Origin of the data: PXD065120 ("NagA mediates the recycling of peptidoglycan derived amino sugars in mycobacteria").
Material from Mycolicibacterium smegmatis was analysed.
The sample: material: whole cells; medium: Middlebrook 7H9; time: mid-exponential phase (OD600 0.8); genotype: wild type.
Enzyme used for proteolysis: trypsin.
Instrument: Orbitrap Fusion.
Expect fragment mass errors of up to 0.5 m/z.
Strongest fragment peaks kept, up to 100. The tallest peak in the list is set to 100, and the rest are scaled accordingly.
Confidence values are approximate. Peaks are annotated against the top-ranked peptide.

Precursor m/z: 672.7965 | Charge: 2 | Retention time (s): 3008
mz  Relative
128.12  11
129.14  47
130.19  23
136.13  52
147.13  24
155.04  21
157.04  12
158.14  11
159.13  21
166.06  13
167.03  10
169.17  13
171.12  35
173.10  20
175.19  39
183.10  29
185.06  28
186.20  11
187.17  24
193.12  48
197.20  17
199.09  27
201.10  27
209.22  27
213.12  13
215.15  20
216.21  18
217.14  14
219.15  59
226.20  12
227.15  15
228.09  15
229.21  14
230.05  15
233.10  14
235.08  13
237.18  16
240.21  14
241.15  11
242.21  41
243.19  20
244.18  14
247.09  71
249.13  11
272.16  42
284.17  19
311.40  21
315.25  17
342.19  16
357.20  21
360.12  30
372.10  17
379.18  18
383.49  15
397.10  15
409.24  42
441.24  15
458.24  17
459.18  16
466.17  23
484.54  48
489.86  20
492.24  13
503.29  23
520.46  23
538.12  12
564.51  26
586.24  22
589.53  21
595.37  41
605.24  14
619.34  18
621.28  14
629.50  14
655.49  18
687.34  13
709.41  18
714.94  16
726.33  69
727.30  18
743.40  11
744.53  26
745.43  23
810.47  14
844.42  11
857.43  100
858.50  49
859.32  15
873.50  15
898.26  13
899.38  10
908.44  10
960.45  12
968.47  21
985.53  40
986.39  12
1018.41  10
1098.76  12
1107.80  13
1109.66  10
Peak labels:
y7+ 857.43
b2+ 247.09
y6+ 726.33
a2+ 219.15
y7+ isotope 858.50
y3+ 409.24
y2+ 272.16
y5+ 595.37
y8+ 985.53
y1+ 175.19
b3+ 360.12
y8-NH3+ 968.47
b5+ 619.34
y6+ isotope 727.30
b3-H2O+ 342.19
y8+ isotope 986.39
Best match: DMLQMMGEHPR 0.99
Modifications: none | Chemical formula: C54H89N17O17S3 | Theoretical neutral mass: 1343.5784 Da | Mass error: -0.0 ppm | Explained intensity: 30% | Cleavages seen: 8 of 10 | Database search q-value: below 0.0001 | Protein match: O-methyltransferase (MSMEI_0217, I7FCR3) | Position in protein: 185-195 | Protein's organism: Mycolicibacterium smegmatis